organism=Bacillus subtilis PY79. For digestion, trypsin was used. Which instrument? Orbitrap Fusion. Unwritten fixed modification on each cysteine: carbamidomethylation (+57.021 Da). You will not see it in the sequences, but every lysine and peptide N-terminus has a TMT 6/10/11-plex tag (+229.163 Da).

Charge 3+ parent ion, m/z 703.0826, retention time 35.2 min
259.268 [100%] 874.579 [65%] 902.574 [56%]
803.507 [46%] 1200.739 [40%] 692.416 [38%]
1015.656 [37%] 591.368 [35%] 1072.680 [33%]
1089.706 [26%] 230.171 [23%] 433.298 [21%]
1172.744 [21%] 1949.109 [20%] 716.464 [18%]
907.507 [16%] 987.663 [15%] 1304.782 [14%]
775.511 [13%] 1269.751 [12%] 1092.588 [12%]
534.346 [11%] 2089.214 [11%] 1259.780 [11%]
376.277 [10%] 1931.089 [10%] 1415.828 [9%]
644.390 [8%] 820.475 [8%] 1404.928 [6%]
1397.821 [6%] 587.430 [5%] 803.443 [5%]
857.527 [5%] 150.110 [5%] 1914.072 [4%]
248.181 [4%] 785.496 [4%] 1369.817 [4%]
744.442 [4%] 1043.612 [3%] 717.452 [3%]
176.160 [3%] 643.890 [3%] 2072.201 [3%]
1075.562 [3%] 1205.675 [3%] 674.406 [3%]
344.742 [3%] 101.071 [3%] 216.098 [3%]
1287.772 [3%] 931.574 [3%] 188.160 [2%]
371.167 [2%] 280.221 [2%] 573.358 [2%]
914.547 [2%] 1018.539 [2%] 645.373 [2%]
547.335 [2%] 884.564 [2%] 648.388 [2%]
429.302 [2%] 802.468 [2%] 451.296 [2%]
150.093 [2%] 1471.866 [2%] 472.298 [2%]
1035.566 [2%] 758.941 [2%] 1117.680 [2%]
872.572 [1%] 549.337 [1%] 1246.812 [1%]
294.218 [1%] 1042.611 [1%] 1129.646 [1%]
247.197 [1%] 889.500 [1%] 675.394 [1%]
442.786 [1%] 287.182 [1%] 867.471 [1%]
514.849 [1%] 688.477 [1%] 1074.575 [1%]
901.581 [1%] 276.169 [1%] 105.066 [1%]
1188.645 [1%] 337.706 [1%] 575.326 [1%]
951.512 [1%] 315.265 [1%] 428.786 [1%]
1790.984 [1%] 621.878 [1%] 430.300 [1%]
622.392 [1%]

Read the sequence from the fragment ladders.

Given a precursor m/z of 703.0826 and a charge of 3+, the neutral mass equals 2106.226 Da.

y ladder (C-terminus first), start = water + proton (19.018):
y1 376.277: +357.259 = K(+229.16)
y2 433.298: +57.021 = G
y3 534.346: +101.048 = T
y4 591.368: +57.022 = G
y5 692.416: +101.048 = T
y6 820.475: +128.059 = Q
y7 907.507: +87.032 = S
y8 1035.566: +128.059 = Q
y9 1092.588: +57.022 = G
y10 1205.675: +113.087 = L/I
Remainder from the last y ion to MH+: 901.56 = a gap, not read here

b ladder from the N-terminus, baseline proton = 1.007:
b1 587.430: +586.423 = K(+229.16) with the terminal +229.16
b3 803.507: +216.077 = a gap (could be D + T, or E + S, in either order)
b4 902.574: +99.067 = V
b5 1015.656: +113.082 = L/I
b6 1072.680: +57.024 = G
b7 1200.739: +128.059 = Q
b8 1287.772: +87.033 = S
b9 1415.828: +128.056 = Q

Reading, N- to C-terminus: K[216.077]VLGQSQTGTGK (unresolved stretches are given as masses). Read L as L or I.

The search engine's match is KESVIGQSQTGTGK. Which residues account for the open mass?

216.077: ES, 216.075 by calculation
Total: 2106.225 Da calculated, 2106.226 Da from the precursor.

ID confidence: 99%
Fragment ions: [(101.07, "Q immonium"), (216.10, "internal QS"), (230.17, "whole tag"), (287.18, "y4-H2O++"), (294.22, "b1++"), (337.71, "y5-H2O++"), (376.28, "y1"), (433.30, "y2"), (442.79, "b4-H2O++"), (534.35, "y3"), (573.36, "y4-H2O"), (587.43, "b1"), (591.37, "y4"), (644.39, "b8++"), (674.41, "y5-H2O"), (675.39, "y5-NH3"), (688.48, "a2"), (692.42, "y5"), (758.94, "b10++"), (775.51, "a3"), (785.50, "b3-H2O"), (802.47, "y6-H2O"), (803.44, "y6-NH3"), (803.51, "b3"), (820.48, "y6"), (874.58, "a4"), (884.56, "b4-H2O"), (889.50, "y7-H2O"), (902.57, "b4"), (907.51, "y7"), (987.66, "a5"), (1015.66, "b5"), (1018.54, "y8-NH3"), (1035.57, "y8"), (1072.68, "b6"), (1074.58, "y9-H2O"), (1075.56, "y9-NH3"), (1092.59, "y9"), (1172.74, "a7"), (1188.65, "y10-NH3"), (1200.74, "b7"), (1205.68, "y10"), (1259.78, "a8"), (1269.75, "b8-H2O"), (1287.77, "b8"), (1397.82, "b9-H2O"), (1415.83, "b9")]